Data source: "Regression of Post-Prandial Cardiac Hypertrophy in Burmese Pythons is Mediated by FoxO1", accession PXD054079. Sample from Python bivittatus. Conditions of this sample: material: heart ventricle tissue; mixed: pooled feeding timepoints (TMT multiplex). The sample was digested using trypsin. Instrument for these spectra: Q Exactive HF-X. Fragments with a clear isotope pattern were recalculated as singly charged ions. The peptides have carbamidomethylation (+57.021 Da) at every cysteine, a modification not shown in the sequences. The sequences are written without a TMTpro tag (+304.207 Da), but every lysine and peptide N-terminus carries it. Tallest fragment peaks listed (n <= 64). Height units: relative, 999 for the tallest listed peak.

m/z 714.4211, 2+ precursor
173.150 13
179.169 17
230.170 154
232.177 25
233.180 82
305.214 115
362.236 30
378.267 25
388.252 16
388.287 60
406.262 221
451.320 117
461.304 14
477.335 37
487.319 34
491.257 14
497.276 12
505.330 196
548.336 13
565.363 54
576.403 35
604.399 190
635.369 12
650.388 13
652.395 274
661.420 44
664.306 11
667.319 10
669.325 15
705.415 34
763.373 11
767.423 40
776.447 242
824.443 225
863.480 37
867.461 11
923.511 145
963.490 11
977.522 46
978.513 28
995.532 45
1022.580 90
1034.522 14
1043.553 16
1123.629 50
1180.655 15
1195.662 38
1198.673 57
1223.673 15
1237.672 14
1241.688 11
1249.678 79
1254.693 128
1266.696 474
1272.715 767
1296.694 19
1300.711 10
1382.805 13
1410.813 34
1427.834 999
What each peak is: 451.32 is y1; 565.36 is y2; 652.40 is y3; 767.42 is y4; 824.44 is y5; 923.51 is y6; 1022.58 is y7; 406.26 is b1; 505.33 is b2; 604.40 is b3; 661.42 is b4; 776.45 is b5; 863.48 is b6; 977.52 is b7; 548.34 is y2-NH3; 635.37 is y3-NH3; 487.32 is b2-H2O; 378.27 is a1; 477.34 is a2; 576.40 is a3; 705.42 is parent-H2O 2+; 1427.83 is parent; 305.21 is intact tag; 978.51 is b7 isotope
Suggested sequence: TVVGDSNK
How sure: high, 99%
Modifications: only the fixed ones
Mass error: -0.0 ppm
Share of listed intensity explained: 58%
Cleavages seen: 7 of 7
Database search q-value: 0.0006
Protein: T-complex protein 1 subunit zeta (CCT6A, A0A9F2QXF1)
Residues: 279-286
Taxon: Python bivittatus
Neutral mass: 1426.828 Da
Residues the ladder does not order: none